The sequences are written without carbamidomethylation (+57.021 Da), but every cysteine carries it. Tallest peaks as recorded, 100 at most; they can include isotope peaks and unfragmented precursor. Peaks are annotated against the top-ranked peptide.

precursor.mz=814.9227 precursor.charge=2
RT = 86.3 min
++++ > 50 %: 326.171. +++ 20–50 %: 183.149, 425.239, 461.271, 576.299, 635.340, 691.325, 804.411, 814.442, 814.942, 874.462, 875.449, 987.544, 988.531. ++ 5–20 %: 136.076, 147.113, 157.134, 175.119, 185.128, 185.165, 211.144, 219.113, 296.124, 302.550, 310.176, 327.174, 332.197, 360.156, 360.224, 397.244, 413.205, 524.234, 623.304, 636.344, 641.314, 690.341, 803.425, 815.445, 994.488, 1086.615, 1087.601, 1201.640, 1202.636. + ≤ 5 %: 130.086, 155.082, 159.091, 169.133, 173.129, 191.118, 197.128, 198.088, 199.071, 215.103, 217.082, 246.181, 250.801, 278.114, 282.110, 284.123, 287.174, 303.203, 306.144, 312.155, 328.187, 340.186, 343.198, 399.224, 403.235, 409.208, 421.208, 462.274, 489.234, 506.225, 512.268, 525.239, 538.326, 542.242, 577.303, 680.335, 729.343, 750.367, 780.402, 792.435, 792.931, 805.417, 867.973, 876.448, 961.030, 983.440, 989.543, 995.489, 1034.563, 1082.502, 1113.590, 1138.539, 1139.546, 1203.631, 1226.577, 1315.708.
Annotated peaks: 130.09 -> y1-NH3, 147.11 -> y1, 199.07 -> b2-H2O, 217.08 -> b2, 246.18 -> y2, 296.12 -> b3-H2O, 303.20 -> y3, 326.17 -> internal PLD, 327.17 -> internal PLD iso1, 328.19 -> internal LDV, 343.20 -> y4-NH3, 360.22 -> y4, 399.22 -> internal DVIA, 409.21 -> b4-H2O, 413.21 -> internal SPLD, 425.24 -> internal PLDV, 461.27 -> y5, 462.27 -> y5 iso1, 524.23 -> b5-H2O, 525.24 -> b5-H2O iso1, 538.33 -> internal PLDVI, 542.24 -> b5, 576.30 -> y6, 577.30 -> y6 iso1, 623.30 -> b6-H2O, 641.31 -> b6, 691.33 -> y7, 804.41 -> y8, 805.42 -> y8 iso1, 875.45 -> y9, 876.45 -> y9 iso1, 988.53 -> y10, 1087.60 -> y11, 1202.64 -> y12, 1203.63 -> y12 iso1, 1315.71 -> y13
Best candidate: ESPLDVIAIN(deam)DTGGVK (prob. 98%)
Modifications: deamidation on N10
Share of listed intensity explained: 51%
Bonds covered: 14 of 15
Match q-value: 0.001
Source protein: Glyceraldehyde-3-phosphate dehydrogenase (KK1_044143, A0A151QX09)
Species: Cajanus cajan
Measured neutral mass: 1627.831 Da
Residues whose order the peaks leave open: E1-S2

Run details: The specimen is from Cajanus cajan. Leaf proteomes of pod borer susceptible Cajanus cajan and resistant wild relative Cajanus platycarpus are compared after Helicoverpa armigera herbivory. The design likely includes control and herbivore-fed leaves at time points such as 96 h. Sample conditions: material: leaf. Protein cleavage by trypsin. Spectra were acquired on Q Exactive HF.